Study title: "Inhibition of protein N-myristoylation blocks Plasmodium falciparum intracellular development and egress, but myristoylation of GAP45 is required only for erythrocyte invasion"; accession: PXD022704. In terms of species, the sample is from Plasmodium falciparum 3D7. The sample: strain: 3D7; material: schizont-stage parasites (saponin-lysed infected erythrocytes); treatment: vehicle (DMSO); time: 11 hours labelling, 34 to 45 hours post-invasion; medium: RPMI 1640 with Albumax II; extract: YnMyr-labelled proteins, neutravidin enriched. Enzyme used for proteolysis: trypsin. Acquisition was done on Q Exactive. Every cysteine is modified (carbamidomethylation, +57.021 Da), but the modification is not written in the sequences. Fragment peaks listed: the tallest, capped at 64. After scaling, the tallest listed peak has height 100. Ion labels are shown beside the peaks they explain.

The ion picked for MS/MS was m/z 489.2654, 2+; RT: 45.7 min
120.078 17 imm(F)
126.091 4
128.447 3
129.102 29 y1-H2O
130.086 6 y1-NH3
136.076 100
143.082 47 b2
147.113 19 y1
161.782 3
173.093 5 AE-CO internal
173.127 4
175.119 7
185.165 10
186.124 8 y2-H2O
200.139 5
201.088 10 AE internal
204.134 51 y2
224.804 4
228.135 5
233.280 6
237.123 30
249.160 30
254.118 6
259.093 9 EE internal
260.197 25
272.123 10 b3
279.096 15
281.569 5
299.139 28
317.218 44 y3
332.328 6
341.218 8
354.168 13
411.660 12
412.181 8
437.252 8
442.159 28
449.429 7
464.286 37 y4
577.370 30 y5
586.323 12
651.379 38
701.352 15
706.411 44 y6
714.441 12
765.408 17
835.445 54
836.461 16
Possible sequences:
- AAEELFIGK | very likely, 90%
Modified residues: none
Chemical formula: C45H72N10O14
Theoretical neutral mass: 976.5229 Da
Error: -6.8 ppm
Intensity explained: 40%
Backbone bonds with an ion: 7 of 8
Species: Plasmodium falciparum